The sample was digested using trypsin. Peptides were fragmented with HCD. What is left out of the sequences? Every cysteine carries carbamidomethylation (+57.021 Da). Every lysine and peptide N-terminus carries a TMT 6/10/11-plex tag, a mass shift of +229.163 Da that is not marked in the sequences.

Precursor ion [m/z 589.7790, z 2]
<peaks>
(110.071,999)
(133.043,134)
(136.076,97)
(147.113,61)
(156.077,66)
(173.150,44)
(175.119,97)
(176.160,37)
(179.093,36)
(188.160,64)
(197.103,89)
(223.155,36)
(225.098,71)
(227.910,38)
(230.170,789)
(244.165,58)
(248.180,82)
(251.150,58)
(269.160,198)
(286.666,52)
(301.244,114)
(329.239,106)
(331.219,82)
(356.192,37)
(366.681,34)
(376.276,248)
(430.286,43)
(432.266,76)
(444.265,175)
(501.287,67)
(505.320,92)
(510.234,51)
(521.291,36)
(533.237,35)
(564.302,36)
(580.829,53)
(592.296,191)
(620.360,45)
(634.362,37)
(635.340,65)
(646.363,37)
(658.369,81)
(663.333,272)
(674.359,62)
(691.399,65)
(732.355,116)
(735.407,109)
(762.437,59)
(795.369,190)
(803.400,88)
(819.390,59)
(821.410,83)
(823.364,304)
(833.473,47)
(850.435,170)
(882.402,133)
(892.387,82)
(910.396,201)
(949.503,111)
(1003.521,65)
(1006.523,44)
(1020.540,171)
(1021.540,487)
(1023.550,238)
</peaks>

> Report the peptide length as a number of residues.
Number of residues: 8.

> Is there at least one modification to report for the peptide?
Modifications to report: none.

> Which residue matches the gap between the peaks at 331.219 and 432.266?
A difference of 101.047 is observed; it matches threonine (T), residue mass 101.048.

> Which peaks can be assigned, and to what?
269.160 [y2 +HL], 356.192 [y3 +S], 331.219 [b1 +T], 432.266 [b2 +T], 592.296 [b3 +C], 663.333 [b4 +A], 823.364 [b5 +C], 910.396 [b6 +S], 251.150 [y2-H2O], 892.387 [b6-H2O], 564.302 [a3], 635.340 [a4], 795.369 [a5], 882.402 [a6], 110.071 [imm. H], 133.043 [imm. C(cam)], 230.170 [intact tag]

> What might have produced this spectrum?
1) TTCACSHL [firm, 99%]